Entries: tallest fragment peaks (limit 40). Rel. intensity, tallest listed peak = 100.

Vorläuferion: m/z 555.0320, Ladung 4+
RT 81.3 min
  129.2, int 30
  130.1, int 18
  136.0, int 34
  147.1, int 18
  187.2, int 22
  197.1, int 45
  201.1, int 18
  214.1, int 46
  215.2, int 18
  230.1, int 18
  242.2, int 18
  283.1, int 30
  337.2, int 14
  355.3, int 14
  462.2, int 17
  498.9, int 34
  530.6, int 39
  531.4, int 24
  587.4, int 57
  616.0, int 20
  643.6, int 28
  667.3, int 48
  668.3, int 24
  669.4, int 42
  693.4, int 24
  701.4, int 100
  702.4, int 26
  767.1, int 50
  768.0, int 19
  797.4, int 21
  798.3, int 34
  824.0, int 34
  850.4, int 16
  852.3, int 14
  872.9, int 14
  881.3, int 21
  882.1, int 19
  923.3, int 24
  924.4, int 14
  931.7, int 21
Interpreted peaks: 147.1 y1+ | 852.3 y7+ | 530.6 y9++ | 587.4 y10++ | 701.4 y12++ | 767.1 y13++ | 824.0 y14++ | 881.3 y15++ | 242.2 b2+ | 355.3 b3+ | 129.2 y1-H2O+ | 337.2 b3-H2O+ | 667.3 b6-H2O+ | 798.3 b7-H2O+ | 214.1 a2+ | 462.2 y8++ or y12-H2O+++ | 668.3 b6-H2O+ isotope
Top hit: QLLTDNMDILHAMKDALM[+15.9949]K
Estimated probability: 70%
Lower-ranked matches: QLLTDNMDILHAM[+15.9949]KDALMK (confidence 30%)
Too few site-determining ions to place the modification firmly.
Measured neutral mass: 2216.099 Da

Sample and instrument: Digestion enzyme: trypsin. Spectra were acquired by HCD fragmentation; the instrument was Orbitrap Fusion. Fragment tolerance: 0.5 m/z.